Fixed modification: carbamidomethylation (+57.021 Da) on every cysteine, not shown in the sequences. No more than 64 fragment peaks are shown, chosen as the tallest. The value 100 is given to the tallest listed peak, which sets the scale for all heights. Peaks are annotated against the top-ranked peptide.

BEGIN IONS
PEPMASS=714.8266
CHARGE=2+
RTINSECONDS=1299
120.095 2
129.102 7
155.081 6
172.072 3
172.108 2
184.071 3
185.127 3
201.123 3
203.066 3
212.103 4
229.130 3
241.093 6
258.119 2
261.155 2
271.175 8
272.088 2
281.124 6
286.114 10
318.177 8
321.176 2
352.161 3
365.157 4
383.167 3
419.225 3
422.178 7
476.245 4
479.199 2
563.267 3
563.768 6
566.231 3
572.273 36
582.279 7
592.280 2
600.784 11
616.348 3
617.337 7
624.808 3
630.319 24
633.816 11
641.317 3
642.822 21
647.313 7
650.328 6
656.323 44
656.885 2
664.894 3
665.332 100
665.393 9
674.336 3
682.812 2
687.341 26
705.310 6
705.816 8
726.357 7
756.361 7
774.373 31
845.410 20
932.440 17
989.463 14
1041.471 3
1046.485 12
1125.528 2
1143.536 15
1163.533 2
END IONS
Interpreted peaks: y1-H2O at 129.102, internal GP at 155.081, b3 at 172.072, internal GGP at 212.103, a5 at 258.119, y3 at 261.155, b5 at 286.114, y4 at 318.177, b6-H2O at 365.157, b6 at 383.167, y5 at 419.225, b7-H2O at 422.178, y6 at 476.245, b8-H2O at 479.199, y15-H2O²⁺ at 563.267, b9-H2O at 566.231, y15²⁺ at 572.273, y16²⁺ at 600.784, y8 at 630.319, y9 at 687.341, prec-H2O²⁺ at 705.816, y10-H2O at 756.361, y10 at 774.373, y11 at 845.410, y12 at 932.440, y13 at 989.463, y14 at 1046.485, y15-H2O at 1125.528, y15 at 1143.536
Assignment: GGGGGPGGSASGPGGTGGGK
Confidence: almost certain, 99%
Other possibilities: none in contention
Molecular formula: C55H89N21O24; Monoisotopic mass: 1427.6389 Da; Explained intensity: 49%; Protein match: Glycogen synthase kinase-3 alpha (GSK3A, P49840); Location: 31-50

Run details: The sample is from Homo sapiens. Sample conditions: strain: HCT116; material: cells; medium: SILAC RPMI 1640 with dialysed fetal bovine serum; extract: TiO2 phosphopeptide enrichment; method: triple SILAC, Q Exactive DDA Top10 phosphoproteome. The spectra were recorded with HCD fragmentation.